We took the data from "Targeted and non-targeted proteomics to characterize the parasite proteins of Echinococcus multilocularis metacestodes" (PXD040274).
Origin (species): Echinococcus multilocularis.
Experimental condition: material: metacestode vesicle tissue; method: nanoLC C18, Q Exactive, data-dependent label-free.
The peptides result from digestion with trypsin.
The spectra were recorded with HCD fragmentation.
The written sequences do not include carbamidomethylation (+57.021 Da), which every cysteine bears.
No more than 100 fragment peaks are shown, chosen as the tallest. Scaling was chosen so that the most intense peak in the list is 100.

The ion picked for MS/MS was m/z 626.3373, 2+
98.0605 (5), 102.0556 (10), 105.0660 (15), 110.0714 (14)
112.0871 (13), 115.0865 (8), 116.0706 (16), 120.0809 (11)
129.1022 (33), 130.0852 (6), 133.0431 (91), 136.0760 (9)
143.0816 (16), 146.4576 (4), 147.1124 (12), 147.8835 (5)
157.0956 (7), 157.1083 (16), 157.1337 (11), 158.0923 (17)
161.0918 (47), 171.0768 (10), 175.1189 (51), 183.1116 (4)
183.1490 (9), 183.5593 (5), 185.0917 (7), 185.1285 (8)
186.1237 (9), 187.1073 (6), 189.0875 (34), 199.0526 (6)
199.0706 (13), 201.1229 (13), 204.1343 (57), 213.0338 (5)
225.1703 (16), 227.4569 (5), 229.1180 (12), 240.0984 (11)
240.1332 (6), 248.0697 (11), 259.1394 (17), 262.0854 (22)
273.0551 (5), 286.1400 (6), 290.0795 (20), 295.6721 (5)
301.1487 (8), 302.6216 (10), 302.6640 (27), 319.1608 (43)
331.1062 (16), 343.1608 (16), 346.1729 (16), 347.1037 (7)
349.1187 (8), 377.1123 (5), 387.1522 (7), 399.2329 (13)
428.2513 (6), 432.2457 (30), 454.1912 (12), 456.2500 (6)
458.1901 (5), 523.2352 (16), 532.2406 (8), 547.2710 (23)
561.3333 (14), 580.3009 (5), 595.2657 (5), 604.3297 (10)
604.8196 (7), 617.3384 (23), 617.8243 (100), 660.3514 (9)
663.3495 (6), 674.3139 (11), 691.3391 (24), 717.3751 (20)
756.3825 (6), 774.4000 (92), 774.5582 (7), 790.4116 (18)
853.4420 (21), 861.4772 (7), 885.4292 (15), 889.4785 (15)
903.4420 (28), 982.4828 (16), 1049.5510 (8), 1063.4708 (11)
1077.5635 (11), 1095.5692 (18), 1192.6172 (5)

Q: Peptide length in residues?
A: Residue count: 10.

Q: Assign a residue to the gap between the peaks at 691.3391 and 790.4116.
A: Observed difference: 99.0725. Matching residue: valine (V). Residue mass: 99.0684.

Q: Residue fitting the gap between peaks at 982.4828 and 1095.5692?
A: Gap 113.0864: leucine or isoleucine (L/I), residue mass 113.0841.

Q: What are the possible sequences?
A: RIEYEVVSTR
Chance of being right: 99%

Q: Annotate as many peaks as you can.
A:
| m/z | ion |
|---|---|
| 175.12 | y1 |
| 561.33 | y5 |
| 853.44 | y7 |
| 982.48 | y8 |
| 1095.57 | y9 |
| 399.23 | b3 |
| 691.34 | b5 |
| 346.17 | b5^2 |
| 790.41 | b6 |
| 889.48 | b7 |
| 1077.56 | b9 |
| 157.11 | y1-H2O |
| 158.09 | y1-NH3 |
| 259.14 | y2-NH3 |
| 674.31 | b5-NH3 |
| 663.35 | a5 |
| 861.48 | a7 |
| 617.34 | prec-H2O^2 |
| 617.82 | prec-NH3^2 |
| 102.06 | imm(E) |
| 112.09 | imm(R-NH3) |
| 136.08 | imm(Y) |
Probably mixed in: TSCEGGLDIDGK (2+), giving y1 147.11, b2 189.09, y2 204.13, y3 319.16, b3 349.12, y4 432.25, y5 547.27, y6 660.35, y7 717.38, y8 774.40, y9 903.44, y10 1063.47